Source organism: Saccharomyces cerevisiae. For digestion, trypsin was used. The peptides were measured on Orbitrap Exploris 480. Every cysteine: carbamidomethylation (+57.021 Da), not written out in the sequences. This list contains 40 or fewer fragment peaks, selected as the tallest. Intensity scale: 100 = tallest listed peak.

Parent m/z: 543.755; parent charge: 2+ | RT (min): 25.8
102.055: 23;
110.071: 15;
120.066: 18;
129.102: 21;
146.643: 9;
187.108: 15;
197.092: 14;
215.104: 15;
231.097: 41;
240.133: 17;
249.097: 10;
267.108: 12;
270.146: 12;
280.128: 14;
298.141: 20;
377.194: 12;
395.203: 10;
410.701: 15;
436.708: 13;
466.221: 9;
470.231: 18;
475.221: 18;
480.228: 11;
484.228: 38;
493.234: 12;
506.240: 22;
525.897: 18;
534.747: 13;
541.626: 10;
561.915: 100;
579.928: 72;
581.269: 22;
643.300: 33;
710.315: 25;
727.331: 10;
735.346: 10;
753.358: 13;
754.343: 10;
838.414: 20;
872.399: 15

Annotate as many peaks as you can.
120.066,y1
506.240,y4
643.300,y5
872.399,y7
436.708,y7++
480.228,y8++
215.104,b2
581.269,b5
710.315,b6
838.414,b7
484.228,b8++
102.055,y1-H2O
231.097,y2-H2O
753.358,y6-H2O
754.343,y6-NH3
197.092,b2-H2O
298.141,b3-H2O
410.701,b7-H2O++
475.221,b8-H2O++
187.108,a2
534.747,parent-H2O++
249.097,internal-HE-H2O
267.108,internal-HE
377.194,internal-HEK-H2O
395.203,internal-HEK
110.071,imm H

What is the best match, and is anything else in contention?
(fo)-VSTQHEKET (confidence 0.90)